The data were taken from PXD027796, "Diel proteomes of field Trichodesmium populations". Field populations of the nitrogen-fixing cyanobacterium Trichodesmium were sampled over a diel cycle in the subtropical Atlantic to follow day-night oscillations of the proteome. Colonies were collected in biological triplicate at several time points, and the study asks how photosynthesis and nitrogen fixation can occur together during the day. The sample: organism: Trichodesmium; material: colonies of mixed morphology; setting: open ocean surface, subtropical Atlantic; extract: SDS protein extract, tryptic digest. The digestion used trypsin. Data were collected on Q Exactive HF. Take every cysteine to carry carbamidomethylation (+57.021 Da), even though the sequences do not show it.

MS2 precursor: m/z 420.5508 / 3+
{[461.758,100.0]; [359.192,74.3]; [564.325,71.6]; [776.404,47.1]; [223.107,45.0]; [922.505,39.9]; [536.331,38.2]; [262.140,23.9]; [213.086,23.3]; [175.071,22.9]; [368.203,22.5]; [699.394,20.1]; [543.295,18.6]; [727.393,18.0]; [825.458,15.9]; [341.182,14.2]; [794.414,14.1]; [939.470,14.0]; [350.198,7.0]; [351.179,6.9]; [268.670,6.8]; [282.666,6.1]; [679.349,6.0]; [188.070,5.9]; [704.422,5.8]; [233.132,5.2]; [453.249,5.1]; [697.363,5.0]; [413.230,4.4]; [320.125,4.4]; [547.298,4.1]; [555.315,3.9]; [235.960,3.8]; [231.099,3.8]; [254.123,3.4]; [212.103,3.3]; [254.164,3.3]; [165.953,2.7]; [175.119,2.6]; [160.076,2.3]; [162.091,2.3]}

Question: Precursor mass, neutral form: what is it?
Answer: Using (m/z − 1.00728) × 3, the mass is 1258.631 Da.

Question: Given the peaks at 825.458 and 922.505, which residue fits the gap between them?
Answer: They sit 97.047 apart, and that matches proline (P) (residue mass 97.053).

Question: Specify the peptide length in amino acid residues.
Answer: 11 amino acid residues.

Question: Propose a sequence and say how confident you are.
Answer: SSYPNRPVPDK (0.99)

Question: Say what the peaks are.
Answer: {"b2": 175.07, "internal-PN": 212.10, "internal-PD": 213.09, "y2": 262.14, "b3-H2O": 320.13, "y3-H2O": 341.18, "y3": 359.19, "internal-PNR": 368.20, "y7++": 413.23, "y8-NH3++": 453.25, "y8++": 461.76, "y9++": 543.30, "y5": 555.32, "internal-PNRPV": 564.33, "y7": 825.46, "y8": 922.51}

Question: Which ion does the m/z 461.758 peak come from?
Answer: The ion y8++ gives the peak at m/z 461.758; it corresponds to the last 8 residues (PNRPVPDK), charge 2+.

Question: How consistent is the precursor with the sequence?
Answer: m/z calculated: 420.5508. Resulting error: 0.0 ppm.